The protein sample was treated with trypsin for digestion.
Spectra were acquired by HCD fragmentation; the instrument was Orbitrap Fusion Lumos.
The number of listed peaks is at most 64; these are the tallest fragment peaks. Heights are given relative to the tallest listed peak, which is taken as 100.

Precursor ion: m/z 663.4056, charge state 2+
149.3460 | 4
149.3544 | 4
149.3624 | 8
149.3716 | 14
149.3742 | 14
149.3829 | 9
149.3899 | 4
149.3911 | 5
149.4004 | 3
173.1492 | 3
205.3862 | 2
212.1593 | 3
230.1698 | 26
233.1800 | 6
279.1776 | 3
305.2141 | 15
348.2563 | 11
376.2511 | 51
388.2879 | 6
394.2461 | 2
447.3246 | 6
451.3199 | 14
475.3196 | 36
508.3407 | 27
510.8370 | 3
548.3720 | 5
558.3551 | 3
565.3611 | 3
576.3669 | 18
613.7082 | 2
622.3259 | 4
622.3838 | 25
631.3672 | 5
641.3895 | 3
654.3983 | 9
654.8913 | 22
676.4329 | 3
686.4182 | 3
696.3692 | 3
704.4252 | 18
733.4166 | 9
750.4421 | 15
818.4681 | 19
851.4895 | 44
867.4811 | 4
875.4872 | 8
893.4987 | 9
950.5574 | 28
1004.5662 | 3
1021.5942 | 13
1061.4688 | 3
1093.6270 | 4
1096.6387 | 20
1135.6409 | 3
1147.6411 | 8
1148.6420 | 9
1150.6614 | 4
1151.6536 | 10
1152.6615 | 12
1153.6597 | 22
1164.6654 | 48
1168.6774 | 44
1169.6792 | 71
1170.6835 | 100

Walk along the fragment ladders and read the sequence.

Precursor m/z = 663.4056, charge = 2+, neutral mass = 1324.797 Da.

Here is the y series, read from the C-terminus and starting from water plus a proton (19.018):
y1 451.3199: +432.3021 = K(+304.21)
y2 508.3407: +57.0208 = G
y3 622.3838: +114.0431 = N
y4 750.4421: +128.0583 = Q
y5 851.4895: +101.0474 = T
y6 950.5574: +99.0679 = V
Difference between MH+ and the last y ion: 375.25 = A with the terminal +304.21

In the b series, reading runs from the N-terminus and begins at a proton (1.007):
b1 376.2511: +375.2438 = A with the terminal +304.21
b2 475.3196: +99.0685 = V
b3 576.3669: +101.0473 = T
b4 704.4252: +128.0583 = Q
b5 818.4681: +114.0429 = N
b6 875.4872: +57.0191 = G
Remaining mass between the last b ion and MH+ - H2O: 432.31 = K(+304.21)

[TMTpro]-AVTQNGK[TMTpro] is the matched peptide, and its calculated mass is 1324.796 Da.

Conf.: very high, 99%
Explained peaks: 376.2511 = b1, 851.4895 = y5, 475.3196 = b2, 950.5574 = y6, 508.3407 = y2, 622.3838 = y3, 654.8913 = p-NH3++, 818.4681 = b5, 704.4252 = b4, 576.3669 = b3, 750.4421 = y4, 305.2141 = cleaved tag, 451.3199 = y1, 348.2563 = a1, 654.3983 = p-H2O++, 733.4166 = y4-NH3, 875.4872 = b6, 447.3246 = a2, 548.3720 = a3, 676.4329 = a4, 686.4182 = b4-H2O, 558.3551 = b3-H2O